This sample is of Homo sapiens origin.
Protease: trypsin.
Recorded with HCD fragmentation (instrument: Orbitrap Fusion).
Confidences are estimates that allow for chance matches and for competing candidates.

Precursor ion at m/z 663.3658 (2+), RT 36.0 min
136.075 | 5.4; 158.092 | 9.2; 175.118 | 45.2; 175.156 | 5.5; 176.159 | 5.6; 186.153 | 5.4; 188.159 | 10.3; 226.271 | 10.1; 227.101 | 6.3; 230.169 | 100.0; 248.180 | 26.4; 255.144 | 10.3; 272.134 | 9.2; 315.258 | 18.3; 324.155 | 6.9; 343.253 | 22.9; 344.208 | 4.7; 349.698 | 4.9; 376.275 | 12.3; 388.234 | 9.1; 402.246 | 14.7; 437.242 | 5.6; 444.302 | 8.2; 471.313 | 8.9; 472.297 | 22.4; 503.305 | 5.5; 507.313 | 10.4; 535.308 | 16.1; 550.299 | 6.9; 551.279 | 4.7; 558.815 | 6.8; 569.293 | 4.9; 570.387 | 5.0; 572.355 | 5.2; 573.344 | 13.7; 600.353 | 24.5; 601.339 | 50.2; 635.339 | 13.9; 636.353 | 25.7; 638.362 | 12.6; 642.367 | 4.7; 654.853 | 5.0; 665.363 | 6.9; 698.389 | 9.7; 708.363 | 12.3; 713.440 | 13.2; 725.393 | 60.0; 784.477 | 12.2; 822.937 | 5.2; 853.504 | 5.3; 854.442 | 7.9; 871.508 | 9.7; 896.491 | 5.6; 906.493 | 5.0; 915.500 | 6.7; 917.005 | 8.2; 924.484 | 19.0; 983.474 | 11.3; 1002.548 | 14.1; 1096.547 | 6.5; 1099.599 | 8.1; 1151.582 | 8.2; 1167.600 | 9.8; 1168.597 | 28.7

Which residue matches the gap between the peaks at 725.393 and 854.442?
It works out to 129.049, which fits glutamate (E) (residue mass 129.043).

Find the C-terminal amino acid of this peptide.
Arginine, symbol R.

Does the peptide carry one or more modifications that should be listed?
Yes, it carries a TMT 6/10/11-plex tag on the N-terminus.

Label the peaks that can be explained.
y1 +R: 175.118
y3 +LN: 402.246
y6 +PPE: 725.393
y7 +E: 854.442
y8 +E: 983.474
b1 +[TMT6plex]-L: 343.253
b2 +E: 472.297
b3 +E: 601.339
b4 +P: 698.389
b6 +PE: 924.484
y1-NH3: 158.092
y2-NH3: 272.134
y6-NH3: 708.363
a1: 315.258
a2: 444.302
a3: 573.344
a6: 896.491
p-NH3 2+: 654.853
EPP internal: 324.155
PPEL internal: 437.242
PPELN internal: 551.279
cleaved tag: 230.169

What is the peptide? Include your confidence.
- [TMT6plex]-LEEPPELNR (prob. 0.99)

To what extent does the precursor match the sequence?
Error -1.4 ppm vs. calculated m/z 663.3668.

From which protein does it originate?
Interferon regulatory factor 2-binding protein 2 (IRF2BP2, Q7Z5L9), residues 165 to 173.

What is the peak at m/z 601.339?
The annotation at m/z 601.339 is b3, which stands for the first 3 residues (LEE), charge 1+.